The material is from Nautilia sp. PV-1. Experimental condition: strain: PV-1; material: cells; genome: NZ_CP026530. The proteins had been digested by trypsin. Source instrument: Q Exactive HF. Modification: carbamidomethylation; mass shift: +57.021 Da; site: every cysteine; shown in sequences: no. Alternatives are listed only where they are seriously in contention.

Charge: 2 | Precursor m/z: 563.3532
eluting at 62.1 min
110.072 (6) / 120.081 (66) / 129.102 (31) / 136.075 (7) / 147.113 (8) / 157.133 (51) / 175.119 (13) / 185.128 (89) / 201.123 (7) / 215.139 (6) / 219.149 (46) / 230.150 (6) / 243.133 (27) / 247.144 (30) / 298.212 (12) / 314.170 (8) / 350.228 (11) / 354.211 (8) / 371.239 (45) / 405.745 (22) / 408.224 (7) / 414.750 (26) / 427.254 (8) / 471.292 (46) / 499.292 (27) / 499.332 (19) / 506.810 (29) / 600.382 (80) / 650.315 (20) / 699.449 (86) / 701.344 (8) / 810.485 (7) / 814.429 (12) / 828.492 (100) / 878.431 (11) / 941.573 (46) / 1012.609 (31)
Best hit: IAIEVTKPVR, probability 99%
PTMs: none | Chemical formula: C51H92N14O14 | Calculated monoisotopic mass: 1124.6917 Da | Mass error: +0.1 ppm | Matched intensity: 74% | Bonds covered: 8 of 9 | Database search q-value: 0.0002 | From protein: NADP-dependent malic enzyme (NAMH_1202, B9LAD8) | Location: 23-32 | Residues the ladder does not order: P8-V9
Matched peaks:
157.133 a2
175.119 y1
185.128 b2
201.123 int(VT)
215.139 int(IE-CO)
230.150 int(TK)
243.133 int(IE)
298.212 b3
314.170 int(AIE)
350.228 y6^2+
354.211 y3-NH3
371.239 y3
405.745 y7-H2O^2+
414.750 y7^2+
427.254 b4
471.292 y8^2+
499.332 y4
506.810 y9^2+
600.382 y5
699.449 y6
810.485 y7-H2O
828.492 y7
941.573 y8
1012.609 y9